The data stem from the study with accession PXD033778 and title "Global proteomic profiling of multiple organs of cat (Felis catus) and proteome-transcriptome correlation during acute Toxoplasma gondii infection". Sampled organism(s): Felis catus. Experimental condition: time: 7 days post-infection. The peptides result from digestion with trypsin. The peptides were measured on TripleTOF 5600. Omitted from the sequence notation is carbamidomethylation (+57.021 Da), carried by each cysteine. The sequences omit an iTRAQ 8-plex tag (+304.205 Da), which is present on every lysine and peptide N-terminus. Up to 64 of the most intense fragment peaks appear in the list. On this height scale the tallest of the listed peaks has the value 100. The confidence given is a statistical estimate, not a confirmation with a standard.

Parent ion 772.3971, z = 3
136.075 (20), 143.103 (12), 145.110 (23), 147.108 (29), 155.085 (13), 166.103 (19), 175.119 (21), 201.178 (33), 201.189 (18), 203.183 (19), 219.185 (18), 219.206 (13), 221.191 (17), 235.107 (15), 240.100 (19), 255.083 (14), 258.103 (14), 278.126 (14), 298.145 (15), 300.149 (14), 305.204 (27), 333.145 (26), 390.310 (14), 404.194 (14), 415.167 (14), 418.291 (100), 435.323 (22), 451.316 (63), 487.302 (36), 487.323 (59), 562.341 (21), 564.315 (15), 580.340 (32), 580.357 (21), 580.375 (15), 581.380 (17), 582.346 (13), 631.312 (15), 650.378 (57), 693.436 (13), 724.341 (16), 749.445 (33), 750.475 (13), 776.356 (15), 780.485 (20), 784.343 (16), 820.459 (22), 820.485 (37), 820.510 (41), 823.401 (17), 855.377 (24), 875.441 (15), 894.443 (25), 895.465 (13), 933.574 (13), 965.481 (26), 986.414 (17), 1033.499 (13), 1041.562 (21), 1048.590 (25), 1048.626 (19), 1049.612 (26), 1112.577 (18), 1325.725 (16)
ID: MQCVAAFAVSAVASQWER
Confidence in the match: fairly confident, 90%
Modifications: only the fixed ones | Chemical formula: C94[13C]7H159N28[15N]O29S2 | Share of listed intensity explained: 11% | Cleavages seen: 9 of 17 | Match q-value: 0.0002 | Precursor neutral mass: 2314.169 Da | Order taken from the database: M1-Q2, F7-V9, S10-A11, A13-E17
Matched peaks: y1+ (175.12), y6+ (776.36), y7+ (875.44), y9+ (1033.50), b2+ (564.32), b3+ (724.34), b4+ (823.40), b5+ (894.44), b6+ (965.48)